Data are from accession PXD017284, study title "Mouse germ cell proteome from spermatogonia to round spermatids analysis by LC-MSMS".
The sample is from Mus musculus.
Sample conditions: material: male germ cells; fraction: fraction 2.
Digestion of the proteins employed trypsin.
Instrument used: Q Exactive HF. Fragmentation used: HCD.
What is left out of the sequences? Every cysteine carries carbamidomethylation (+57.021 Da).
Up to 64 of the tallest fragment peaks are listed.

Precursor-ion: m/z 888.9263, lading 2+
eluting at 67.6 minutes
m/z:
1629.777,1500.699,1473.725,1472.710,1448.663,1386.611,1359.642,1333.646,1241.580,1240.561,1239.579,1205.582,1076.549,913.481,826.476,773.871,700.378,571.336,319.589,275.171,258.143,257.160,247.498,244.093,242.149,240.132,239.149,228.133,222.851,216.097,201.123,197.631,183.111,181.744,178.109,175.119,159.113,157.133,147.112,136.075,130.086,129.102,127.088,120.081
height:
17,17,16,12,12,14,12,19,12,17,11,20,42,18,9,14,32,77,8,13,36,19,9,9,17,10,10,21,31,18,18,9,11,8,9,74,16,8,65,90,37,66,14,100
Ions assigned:
- 175.119: y1 +R
- 571.336: y4 +PLW
- 700.378: y5 +E
- 913.481: y7 +NV
- 1076.549: y8 +Y
- 1205.582: y9 +E
- 1333.646: y11 +GA
- 1448.663: y12 +D
- 228.133: b2 +IN
- 244.093: DGA internal
- 136.075: Y immonium
Hits:
* INTDGAEYNVEPLWR (99%)
Formula: C79H117N21O26; Theoretical neutral mass: 1775.8479 Da; Precursor mass error: -5.5 ppm; Intensity explained: 38%; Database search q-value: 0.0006; Protein: Disintegrin and metalloproteinase domain-containing protein 17 (Adam17, Q9Z0F8); Location: 140-154; Protein's organism: Mus musculus; Observed mass: 1775.838 Da; Stretches of unproven order: I1-N2, G5-A6, N9-V10, P12-W14